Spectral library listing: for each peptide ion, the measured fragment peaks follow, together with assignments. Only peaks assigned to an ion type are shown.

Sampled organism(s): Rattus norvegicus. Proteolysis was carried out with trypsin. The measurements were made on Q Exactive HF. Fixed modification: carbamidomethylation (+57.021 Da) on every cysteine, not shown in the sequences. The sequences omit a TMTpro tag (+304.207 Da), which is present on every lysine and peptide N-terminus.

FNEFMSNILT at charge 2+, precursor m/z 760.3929
120.066, 0.01 y1
120.081, 0.52 imm(F)
174.087, 0.01 SN-CO internal
199.180, 0.03 IL-CO internal
200.139, 0.04 NI-CO internal
201.069, 0.03 MS-H2O internal
202.082, 0.08 SN internal
215.139, 0.05 y2-H2O
219.080, 0.02 MS internal
227.175, 0.02 IL internal
228.134, 0.01 NI internal
233.150, 0.05 y2
251.122, 0.02 FM-CO internal
279.118, 0.01 FM internal
305.214, 0.02 tag ion
315.112, 0.02 MSN-H2O internal
315.166, 0.03 SNI internal
328.223, 0.01 y3-H2O
333.123, 0.03 MSN internal
424.288, 0.01 a1
452.283, 0.08 b1
566.326, 0.11 b2
667.374, 0.04 a3
695.368, 0.99 b3
814.442, 0.10 a4
824.426, 0.03 b4-H2O
825.410, 0.03 y7
842.436, 1.00 b4
945.482, 0.04 a5
973.477, 0.23 b5
1032.514, 0.02 a6
1042.498, 0.19 b6-H2O
1060.509, 0.17 b6
1146.557, 0.07 a7
1156.542, 0.08 b7-H2O
1157.527, 0.02 b7-NH3
1174.552, 0.36 b7
1287.636, 0.09 b8
Confidence in the match: confident, 99%

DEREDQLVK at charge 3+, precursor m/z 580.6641
305.215, 0.14 tag ion
420.242, 0.36 b1
451.320, 0.41 y1
530.221, 0.12 ERED internal
549.286, 0.06 b2
550.389, 0.20 y2
663.472, 0.10 y3
688.359, 0.07 b3-NH3
774.504, 0.08 y4-NH3
791.528, 0.13 y4
817.402, 0.08 b4-NH3
932.428, 0.08 b5-NH3
949.455, 0.56 b5
1060.488, 0.07 b6-NH3
1077.515, 0.12 b6
1162.603, 0.08 a7
1190.600, 0.21 b7
1191.704, 0.06 y7
1261.671, 0.12 a8
1289.666, 0.19 b8
1320.745, 0.48 y8
1739.982, 1.00 parent
Confidence in the match: confident, 99%